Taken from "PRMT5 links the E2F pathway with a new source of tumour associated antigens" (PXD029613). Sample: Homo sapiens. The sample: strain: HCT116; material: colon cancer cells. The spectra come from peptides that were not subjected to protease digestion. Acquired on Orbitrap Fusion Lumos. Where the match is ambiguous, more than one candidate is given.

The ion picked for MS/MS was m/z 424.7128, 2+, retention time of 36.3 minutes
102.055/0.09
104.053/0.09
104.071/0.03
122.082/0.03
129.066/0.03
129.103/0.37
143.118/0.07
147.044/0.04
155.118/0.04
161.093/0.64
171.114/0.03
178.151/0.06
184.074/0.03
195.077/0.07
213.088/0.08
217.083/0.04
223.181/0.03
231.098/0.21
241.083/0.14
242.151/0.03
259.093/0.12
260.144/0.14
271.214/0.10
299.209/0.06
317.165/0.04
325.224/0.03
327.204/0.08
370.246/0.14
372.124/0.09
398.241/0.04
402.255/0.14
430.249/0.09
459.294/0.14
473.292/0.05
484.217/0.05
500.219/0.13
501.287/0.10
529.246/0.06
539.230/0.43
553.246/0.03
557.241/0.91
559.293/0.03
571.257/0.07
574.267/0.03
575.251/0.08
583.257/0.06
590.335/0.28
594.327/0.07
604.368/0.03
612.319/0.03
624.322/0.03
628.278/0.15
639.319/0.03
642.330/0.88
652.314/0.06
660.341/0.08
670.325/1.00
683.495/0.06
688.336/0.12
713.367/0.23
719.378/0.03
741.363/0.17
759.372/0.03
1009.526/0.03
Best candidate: EEMKGIAA [firm, 99%]
Bond coverage: 6 of 7; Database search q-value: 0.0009; Source protein: Acid ceramidase (ASAH1, Q13510); Position in protein: 114-121; Organism: Homo sapiens; Precursor neutral mass: 847.411 Da
Ion assignments:
m/z 102.06: a1
m/z 104.05: imm. M
m/z 143.12: int GI-28
m/z 161.09: y2
m/z 171.11: int GI
m/z 231.10: a2
m/z 241.08: b2-18
m/z 242.15: int GIA
m/z 259.09: b2
m/z 260.14: int MK
m/z 299.21: int KGI
m/z 317.17: int MKG
m/z 370.25: int KGIA
m/z 372.12: b3-18
m/z 430.25: int MKGI
m/z 459.29: y5
m/z 500.22: b4-18
m/z 557.24: b5-18
m/z 575.25: b5
m/z 590.34: y6
m/z 660.34: a6
m/z 670.33: b6-18
m/z 688.34: b6
m/z 719.38: y7
m/z 741.36: b7-18
m/z 759.37: b7